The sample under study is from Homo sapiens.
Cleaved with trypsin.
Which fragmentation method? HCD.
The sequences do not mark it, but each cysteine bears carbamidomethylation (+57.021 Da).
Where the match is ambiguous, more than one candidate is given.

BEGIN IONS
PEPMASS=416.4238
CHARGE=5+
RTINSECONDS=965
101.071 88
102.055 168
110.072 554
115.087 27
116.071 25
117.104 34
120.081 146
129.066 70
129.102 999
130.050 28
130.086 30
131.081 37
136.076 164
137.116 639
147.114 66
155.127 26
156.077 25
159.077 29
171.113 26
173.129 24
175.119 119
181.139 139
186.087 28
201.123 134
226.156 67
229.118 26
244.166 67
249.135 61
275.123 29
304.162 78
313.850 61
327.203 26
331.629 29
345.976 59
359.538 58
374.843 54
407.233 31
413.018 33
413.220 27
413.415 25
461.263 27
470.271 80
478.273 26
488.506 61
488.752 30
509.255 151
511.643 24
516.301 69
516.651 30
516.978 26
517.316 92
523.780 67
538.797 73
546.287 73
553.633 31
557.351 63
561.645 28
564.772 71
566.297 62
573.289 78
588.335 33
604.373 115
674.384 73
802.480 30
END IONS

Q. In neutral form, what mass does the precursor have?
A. Evaluating 5 × (m/z − 1.00728) gives 2077.083 Da.

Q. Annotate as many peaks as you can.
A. 102.055 (imm E); 110.072 (imm H); 175.119 (y1); 249.135 (b2-NH3); 304.162 (y2); 313.850 (y7³⁺); 359.538 (y8³⁺); 413.018 (precursor-NH3⁵⁺); 413.220 (precursor-NH3⁵⁺ 13C); 461.263 (y7-H2O²⁺); 470.271 (y7²⁺); 538.797 (y8²⁺); 546.287 (y4); 588.335 (y9²⁺); 674.384 (y5); 802.480 (y6)

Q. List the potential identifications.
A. KHHEEEIVHHKKEIER
Confidence: confident

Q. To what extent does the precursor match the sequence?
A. Error in ppm: +0.4 (calculated m/z 416.4236).

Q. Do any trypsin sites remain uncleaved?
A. 3 in total, after K1, K11 and K12.